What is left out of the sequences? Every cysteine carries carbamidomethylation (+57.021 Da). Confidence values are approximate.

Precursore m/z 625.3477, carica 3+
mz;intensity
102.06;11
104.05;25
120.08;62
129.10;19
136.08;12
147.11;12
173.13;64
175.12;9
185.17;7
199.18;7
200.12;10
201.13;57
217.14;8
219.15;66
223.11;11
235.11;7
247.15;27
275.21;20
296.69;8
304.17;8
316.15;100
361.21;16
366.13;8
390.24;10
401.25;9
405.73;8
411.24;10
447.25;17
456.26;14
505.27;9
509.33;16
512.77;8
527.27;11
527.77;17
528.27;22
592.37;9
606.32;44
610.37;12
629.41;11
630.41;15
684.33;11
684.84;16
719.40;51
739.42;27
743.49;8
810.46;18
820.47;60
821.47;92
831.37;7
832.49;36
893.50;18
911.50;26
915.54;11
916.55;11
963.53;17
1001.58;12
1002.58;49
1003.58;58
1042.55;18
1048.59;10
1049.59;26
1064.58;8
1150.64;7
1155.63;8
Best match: [+43.0058]-RPVITEATMLITDDKK (prob. 0.65)
Observed mass: 1873.021 Da
Annotation: [(147.11, "y1"), (275.21, "y2"), (390.24, "y3"), (505.27, "y4"), (606.32, "y5"), (719.40, "y6"), (832.49, "y7"), (963.53, "y8"), (1064.58, "y9"), (200.12, "b1"), (509.33, "b4"), (610.37, "b5"), (739.42, "b6"), (810.46, "b7"), (405.73, "b7²⁺"), (911.50, "b8"), (456.26, "b8²⁺"), (1042.55, "b9"), (1155.63, "b10"), (129.10, "y1-H2O"), (296.69, "b5-H2O²⁺"), (361.21, "b6-H2O²⁺"), (893.50, "b8-H2O"), (447.25, "b8-H2O²⁺"), (512.77, "b9-H2O²⁺"), (102.06, "immonium E"), (104.05, "immonium M")]

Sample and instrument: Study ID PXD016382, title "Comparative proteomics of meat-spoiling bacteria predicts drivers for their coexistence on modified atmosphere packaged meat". Experimental condition: material: bacterial cells; medium: meat simulation medium; time: exponential growth phase. Enzyme: trypsin. Instrument = Q Exactive HF-X; fragmentation = HCD.